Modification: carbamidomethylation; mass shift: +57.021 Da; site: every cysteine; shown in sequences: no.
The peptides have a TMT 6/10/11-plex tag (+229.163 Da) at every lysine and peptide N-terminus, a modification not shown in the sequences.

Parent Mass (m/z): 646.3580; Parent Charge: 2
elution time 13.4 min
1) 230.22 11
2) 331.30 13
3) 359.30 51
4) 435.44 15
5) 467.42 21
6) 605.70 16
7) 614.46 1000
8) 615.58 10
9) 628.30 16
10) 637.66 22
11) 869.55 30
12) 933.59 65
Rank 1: EPQGM[Oxidation]QK (prob. 60%)
Annotation:
933.59 y6
467.42 y6++
331.30 a1

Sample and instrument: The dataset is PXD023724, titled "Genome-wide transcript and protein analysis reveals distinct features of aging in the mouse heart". The sample was obtained from Mus musculus. The sample: strain: Diversity Outbred; material: heart; mixed in run: 10 mice of ages 6, 12 and 18 months, both sexes. The sample was digested using trypsin. Tandem mass spectra were obtained on Orbitrap Fusion by means of CID fragmentation. Fragment masses are of low resolution, good to about 0.5 m/z.